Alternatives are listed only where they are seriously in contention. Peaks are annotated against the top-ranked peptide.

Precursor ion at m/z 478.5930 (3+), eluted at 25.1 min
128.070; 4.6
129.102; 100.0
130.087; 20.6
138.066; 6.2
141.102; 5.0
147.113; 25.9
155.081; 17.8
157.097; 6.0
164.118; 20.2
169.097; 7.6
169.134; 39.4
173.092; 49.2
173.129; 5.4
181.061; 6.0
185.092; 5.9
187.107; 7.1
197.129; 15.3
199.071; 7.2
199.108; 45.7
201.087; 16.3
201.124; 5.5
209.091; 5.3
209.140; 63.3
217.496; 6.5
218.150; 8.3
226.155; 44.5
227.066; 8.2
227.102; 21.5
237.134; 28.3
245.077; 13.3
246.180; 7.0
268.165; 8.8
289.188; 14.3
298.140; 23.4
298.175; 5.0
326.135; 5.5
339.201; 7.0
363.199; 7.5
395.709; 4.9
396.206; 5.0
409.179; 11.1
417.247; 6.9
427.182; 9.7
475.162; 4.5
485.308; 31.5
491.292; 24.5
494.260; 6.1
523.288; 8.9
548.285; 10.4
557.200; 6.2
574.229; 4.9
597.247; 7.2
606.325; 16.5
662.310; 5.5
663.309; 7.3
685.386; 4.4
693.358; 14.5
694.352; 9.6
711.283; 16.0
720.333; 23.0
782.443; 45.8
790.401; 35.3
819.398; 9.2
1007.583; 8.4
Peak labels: 129.102 y1-H2O, 130.087 y1-NH3, 147.113 y1, 173.092 a2, 201.087 b2, 201.124 y2-NH3, 218.150 y2, 268.165 internal PVA, 289.188 y3, 298.140 b3, 339.201 internal PVAA, 427.182 b4, 485.308 y5, 494.260 internal PAEPV, 523.288 internal PKPAE, 685.386 y7, 782.443 y8, 1007.583 y10
ID: AEPEPKPAEPVAAK (prob. 99%)
Theoretical neutral mass: 1432.7562 Da
Precursor error: +0.7 ppm
Intensity explained: 38%
Stretches of unproven order: A1-E2, P5-K6, A8-E9, P10-V11

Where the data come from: The sample: material: conidial surface peptides (trypsin shaving); medium: potato dextrose agar. Enzyme used for proteolysis: trypsin. The mass spectrometer was Q Exactive HF.